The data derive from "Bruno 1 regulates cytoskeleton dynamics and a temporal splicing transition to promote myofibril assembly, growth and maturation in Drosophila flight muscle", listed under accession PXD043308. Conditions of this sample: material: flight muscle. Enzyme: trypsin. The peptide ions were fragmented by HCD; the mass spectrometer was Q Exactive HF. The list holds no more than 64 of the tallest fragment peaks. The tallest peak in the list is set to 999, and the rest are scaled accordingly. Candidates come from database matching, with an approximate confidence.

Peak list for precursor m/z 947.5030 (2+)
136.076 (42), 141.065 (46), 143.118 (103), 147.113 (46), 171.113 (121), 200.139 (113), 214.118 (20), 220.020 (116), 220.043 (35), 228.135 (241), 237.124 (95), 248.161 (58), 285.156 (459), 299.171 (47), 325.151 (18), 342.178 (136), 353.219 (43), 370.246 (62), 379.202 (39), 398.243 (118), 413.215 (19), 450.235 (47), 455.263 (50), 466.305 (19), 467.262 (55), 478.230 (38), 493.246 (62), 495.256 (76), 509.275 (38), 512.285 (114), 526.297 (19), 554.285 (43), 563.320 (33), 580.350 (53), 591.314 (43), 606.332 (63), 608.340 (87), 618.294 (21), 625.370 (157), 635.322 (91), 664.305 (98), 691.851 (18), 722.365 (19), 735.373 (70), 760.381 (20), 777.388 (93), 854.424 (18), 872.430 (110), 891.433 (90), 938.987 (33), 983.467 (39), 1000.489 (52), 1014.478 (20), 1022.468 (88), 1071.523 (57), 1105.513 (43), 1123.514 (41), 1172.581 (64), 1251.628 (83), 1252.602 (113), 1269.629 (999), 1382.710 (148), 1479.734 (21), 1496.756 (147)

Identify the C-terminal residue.
K = lysine.

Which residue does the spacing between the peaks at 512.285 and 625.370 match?
The distance between the peaks is 113.085, which fits the residue mass of leucine or isoleucine (L/I), 113.084.

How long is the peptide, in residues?
The peptide has 17 residues.

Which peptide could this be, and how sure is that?
AVNLNLPTAQHELNMTK, probability 90%

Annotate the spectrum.
mz,ion
143.118,a2
147.113,y1
171.113,b2
200.139,int NL-CO
214.118,int VN
228.135,int NL
248.161,y2
285.156,b3
342.178,int NLN
370.246,a4
379.202,y3
398.243,b4
455.263,int NLNL
493.246,y4
495.256,b5-NH3
512.285,b5
606.332,y5
608.340,b6-NH3
625.370,b6
635.322,y11++
664.305,int PTAQHE
735.373,y6
854.424,y7-H2O
872.430,y7
938.987,precursor-NH3++
983.467,y8-NH3
1000.489,y8
1071.523,y9
1172.581,y10
1251.628,y11-H2O
1252.602,y11-NH3
1269.629,y11
1382.710,y12
1479.734,y13-NH3
1496.756,y13

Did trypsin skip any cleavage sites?
The peptide contains none.

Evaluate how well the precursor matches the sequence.
Theoretical m/z 947.4962; mass error +7.2 ppm.